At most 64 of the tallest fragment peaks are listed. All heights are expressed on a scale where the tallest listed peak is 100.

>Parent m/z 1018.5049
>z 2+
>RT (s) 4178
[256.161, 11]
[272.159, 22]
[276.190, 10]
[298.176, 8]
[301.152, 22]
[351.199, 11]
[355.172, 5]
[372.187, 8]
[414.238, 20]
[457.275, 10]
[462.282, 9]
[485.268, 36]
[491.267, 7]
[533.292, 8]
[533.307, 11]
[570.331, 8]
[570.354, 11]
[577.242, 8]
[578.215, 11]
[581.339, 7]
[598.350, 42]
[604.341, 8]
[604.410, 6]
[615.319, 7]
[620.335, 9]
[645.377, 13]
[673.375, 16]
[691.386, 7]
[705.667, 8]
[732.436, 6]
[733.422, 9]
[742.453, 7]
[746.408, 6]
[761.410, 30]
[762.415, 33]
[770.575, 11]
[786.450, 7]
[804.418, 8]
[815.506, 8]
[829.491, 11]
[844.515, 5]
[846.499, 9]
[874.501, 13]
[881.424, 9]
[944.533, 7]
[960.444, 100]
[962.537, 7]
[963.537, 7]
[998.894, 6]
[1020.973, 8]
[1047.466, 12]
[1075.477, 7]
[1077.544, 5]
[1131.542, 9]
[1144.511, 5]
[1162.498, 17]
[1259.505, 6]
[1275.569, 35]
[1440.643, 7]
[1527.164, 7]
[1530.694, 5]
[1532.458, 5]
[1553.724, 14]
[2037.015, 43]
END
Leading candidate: LSAAAALYLSDPAGTC(+57.02)AEVR, probability 90%
Mods: carbamidomethylation on C16
Calculated mass: 2035.0044 Da
Error: -4.5 ppm
Explained intensity: 45%
Bond coverage: 8 of 19
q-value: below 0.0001
Protein's organism: Bos taurus
Peaks accounted for: y9 at 960.44, y10 at 1075.48, y11 at 1162.50, y12 at 1275.57, b3 at 272.16, b5 at 414.24, b6 at 485.27, b7 at 598.35, b8 at 761.41, b9 at 874.50, y11-H2O at 1144.51, a6 at 457.28, a7 at 570.35, a8 at 733.42, a9 at 846.50, internal-AAL at 256.16

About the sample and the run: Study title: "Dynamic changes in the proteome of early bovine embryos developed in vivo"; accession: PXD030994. In terms of species, the sample is from Bos taurus. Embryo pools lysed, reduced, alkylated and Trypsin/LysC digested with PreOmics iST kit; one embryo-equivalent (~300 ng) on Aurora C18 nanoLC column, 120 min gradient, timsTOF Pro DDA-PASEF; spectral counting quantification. Conditions of this sample: strain: Holstein (donor dams); material: pooled embryos; setting: developed in vivo; time: blastocyst. Cleaved with trypsin. Source instrument: timsTOF Pro.